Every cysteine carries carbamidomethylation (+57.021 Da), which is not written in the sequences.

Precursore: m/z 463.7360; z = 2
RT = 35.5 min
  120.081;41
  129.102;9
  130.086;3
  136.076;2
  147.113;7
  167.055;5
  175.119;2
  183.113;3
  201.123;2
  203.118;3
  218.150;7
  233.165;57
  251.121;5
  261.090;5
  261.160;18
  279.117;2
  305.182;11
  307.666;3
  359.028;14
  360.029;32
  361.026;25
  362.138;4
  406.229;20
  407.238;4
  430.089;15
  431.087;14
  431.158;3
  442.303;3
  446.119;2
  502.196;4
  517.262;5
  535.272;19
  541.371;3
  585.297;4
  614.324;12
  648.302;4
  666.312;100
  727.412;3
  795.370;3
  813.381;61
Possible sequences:
#1 LFMETSAK (tentative)
#2 IFMETSAK (tentative)
The sequence fits with Ile and with Leu.
Neutral mass: 925.457 Da
Identified fragments for the leading candidate: Imm-F = 120.081, y1-H2O = 129.102, y1-NH3 = 130.086, y1 = 147.113, y2-NH3 = 201.123, y2 = 218.150, a2 = 233.165, internal FM-CO = 251.121, internal ME = 261.090, b2 = 261.160, internal FM = 279.117, y3 = 305.182, internal MET = 362.138, y4 = 406.229, y5-H2O = 517.262, y5 = 535.272, y6-H2O = 648.302, y6 = 666.312, y7-H2O = 795.370, y7 = 813.381

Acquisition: Species of origin: Homo sapiens. Peptides were fragmented with HCD.